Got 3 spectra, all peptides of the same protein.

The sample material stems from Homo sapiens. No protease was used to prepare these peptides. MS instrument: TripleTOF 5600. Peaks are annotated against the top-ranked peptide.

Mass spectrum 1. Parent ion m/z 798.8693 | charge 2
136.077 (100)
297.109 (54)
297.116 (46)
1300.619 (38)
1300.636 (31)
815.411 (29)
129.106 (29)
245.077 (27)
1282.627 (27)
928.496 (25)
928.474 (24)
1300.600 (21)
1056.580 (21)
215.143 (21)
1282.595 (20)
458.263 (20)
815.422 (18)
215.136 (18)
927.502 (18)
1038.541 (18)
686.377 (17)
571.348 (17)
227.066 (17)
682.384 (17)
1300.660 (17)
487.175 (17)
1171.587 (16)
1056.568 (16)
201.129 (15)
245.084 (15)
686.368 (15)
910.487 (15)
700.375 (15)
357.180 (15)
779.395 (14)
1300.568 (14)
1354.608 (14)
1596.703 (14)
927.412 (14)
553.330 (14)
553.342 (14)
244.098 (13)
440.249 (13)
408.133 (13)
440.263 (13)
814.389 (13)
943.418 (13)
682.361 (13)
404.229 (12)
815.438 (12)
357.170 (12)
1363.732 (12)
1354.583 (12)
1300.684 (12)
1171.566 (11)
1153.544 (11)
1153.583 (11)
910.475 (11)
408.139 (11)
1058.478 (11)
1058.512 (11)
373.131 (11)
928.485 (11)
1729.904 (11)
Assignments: {"297.109": "y2 +YD", "1354.608": "y11", "458.263": "b4", "571.348": "b5 +L", "700.375": "b6 +E", "815.411": "b7 +D", "928.496": "b8 +L", "1056.568": "b9 +Q", "1171.587": "b10 +D", "1300.619": "b11 +E", "408.139": "y3-H2O", "440.249": "b4-H2O", "553.330": "b5-H2O", "682.384": "b6-H2O", "910.487": "b8-H2O", "1038.541": "b9-H2O", "1153.583": "b10-H2O", "1282.627": "b11-H2O", "215.136": "a2", "227.066": "internal-ED-H2O", "245.077": "internal-ED", "357.180": "internal-DLQ", "136.077": "immonium Y"}
Ranked matches:
1. EIKSLEDLQDEYD [very strong]

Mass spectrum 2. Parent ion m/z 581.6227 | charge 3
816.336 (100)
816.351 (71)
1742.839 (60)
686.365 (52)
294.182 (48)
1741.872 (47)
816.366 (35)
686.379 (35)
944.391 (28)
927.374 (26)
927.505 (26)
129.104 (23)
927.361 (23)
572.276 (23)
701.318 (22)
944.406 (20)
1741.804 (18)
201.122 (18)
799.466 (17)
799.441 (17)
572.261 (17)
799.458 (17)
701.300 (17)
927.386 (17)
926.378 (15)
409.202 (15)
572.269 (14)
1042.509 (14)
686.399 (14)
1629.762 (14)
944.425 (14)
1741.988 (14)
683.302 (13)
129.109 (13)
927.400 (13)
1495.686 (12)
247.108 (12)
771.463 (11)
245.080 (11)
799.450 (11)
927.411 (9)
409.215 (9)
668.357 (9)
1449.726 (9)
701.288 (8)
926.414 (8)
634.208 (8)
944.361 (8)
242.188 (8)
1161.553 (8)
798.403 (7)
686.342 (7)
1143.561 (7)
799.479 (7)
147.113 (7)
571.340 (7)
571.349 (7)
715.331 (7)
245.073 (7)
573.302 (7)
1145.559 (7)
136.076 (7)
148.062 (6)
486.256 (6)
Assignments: {"147.113": "y1 +K", "294.182": "y2 +F", "409.202": "y3 +D", "572.269": "y4 +Y", "701.318": "y5 +E", "816.336": "y6 +D", "944.406": "y7 +Q", "1629.762": "y13", "242.188": "b2 +IK", "571.349": "b5 +SLE", "686.365": "b6 +D", "799.458": "b7 +L", "927.505": "b8 +Q", "129.104": "y1-H2O", "683.302": "y5-H2O", "926.378": "y7-H2O", "927.374": "y7-NH3", "668.357": "b6-H2O", "771.463": "a7", "136.076": "immonium Y"}
Ranked matches:
1. IKSLEDLQDEYDFK [very strong]

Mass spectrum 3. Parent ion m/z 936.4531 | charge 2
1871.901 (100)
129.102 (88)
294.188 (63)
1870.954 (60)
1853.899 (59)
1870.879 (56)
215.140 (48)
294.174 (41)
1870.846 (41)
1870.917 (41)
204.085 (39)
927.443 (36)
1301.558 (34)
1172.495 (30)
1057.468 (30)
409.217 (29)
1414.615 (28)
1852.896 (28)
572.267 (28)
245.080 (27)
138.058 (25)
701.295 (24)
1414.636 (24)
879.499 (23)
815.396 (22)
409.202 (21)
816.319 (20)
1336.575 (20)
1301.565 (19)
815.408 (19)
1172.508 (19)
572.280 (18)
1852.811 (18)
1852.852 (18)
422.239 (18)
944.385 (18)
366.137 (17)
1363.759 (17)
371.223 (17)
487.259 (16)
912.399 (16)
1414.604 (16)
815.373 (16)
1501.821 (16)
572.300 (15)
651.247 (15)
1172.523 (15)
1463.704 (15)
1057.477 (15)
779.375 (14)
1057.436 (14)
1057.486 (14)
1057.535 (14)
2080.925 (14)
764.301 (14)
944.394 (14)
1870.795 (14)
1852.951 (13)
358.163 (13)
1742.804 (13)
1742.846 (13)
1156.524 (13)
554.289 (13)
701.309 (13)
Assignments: {"409.202": "y3 +DFK", "572.267": "y4 +Y", "701.309": "y5 +E", "944.394": "y7 +QD", "1057.486": "y8 +L", "1172.508": "y9 +D", "1301.558": "y10 +E", "1414.636": "y11 +L", "815.396": "y13 2+ +KS", "1742.846": "y14 +I", "371.223": "b3 +EIK", "815.408": "b7", "1463.704": "b12", "129.102": "y1-H2O", "215.140": "a2", "927.443": "precursor-H2O 2+", "358.163": "internal-LED"}
Ranked matches:
1. EIKSLEDLQDEYDFK [very strong]

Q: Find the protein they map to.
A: Signal transducer and activator of transcription 1-alpha/beta (STAT1, P42224).

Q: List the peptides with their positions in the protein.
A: EIKSLEDLQDEYD (159-171), EIKSLEDLQDEYDFK (159-173), IKSLEDLQDEYDFK (160-173).

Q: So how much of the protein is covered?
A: 2%, that is 15 of 750 residues.